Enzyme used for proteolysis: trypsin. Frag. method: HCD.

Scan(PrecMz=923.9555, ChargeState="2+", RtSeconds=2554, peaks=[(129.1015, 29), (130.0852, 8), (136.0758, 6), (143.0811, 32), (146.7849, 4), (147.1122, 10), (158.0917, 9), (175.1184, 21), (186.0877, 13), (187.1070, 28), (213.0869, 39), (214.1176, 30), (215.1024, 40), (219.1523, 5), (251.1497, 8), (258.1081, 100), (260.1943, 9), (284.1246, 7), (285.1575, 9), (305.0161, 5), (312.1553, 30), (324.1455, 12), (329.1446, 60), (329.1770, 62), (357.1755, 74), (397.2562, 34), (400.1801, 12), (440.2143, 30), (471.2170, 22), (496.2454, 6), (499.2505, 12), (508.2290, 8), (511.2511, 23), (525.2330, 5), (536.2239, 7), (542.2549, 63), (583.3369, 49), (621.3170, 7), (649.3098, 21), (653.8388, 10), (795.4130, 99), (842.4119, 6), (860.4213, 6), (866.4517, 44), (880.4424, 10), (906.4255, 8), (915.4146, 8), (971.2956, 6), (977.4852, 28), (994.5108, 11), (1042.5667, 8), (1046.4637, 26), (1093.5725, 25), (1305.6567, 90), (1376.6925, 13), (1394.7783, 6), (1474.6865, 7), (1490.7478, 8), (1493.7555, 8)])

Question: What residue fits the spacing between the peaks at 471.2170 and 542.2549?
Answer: The gap amounts to 71.0379; the matching residue is alanine (A) at residue mass 71.0371.

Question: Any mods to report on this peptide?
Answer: Yes, report carbamylation on the N-terminus.

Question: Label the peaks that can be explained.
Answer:
- y1 +K, 147.1122
- y2 +L, 260.1943
- y3 +H, 397.2562
- y4 +W, 583.3369
- y6 +PD, 795.4130
- y7 +A, 866.4517
- y8 +Q, 994.5108
- y9 +V, 1093.5725
- y11 +PD, 1305.6567
- y12 +A, 1376.6925
- y13 +N, 1490.7478
- b1 +(carb)-V, 143.0811
- b2 +D, 258.1081
- b3 +V, 357.1755
- b4 +N, 471.2170
- b5 +A, 542.2549
- y1-H2O, 129.1015
- y1-NH3, 130.0852
- y8-NH3, 977.4852
- b5-NH3, 525.2330
- a3, 329.1770
- internal NA-CO, 158.0917
- internal NA, 186.0877
- internal DV-CO, 187.1070
- internal PD, 213.0869
- internal VN, 214.1176
- internal DV, 215.1024
- internal HL, 251.1497
- internal APD, 284.1246
- internal VNA, 285.1575
- internal PDV, 312.1553
- internal WH, 324.1455
- internal DVN, 329.1446
- internal DVNA, 400.1801
- internal PDVQ, 440.2143
- internal PDVQA, 511.2511
- internal PDWH, 536.2239
- internal PDWHL, 649.3098

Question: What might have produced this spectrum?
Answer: (carb)-VDVNAPDVQAPDWHLK
ID confidence: very strong

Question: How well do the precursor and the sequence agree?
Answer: Since the calculated m/z is 923.9578, the error works out to -2.4 ppm.

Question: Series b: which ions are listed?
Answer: b1, b2, b3, b4 and b5.

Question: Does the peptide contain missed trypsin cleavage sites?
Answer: No site was missed.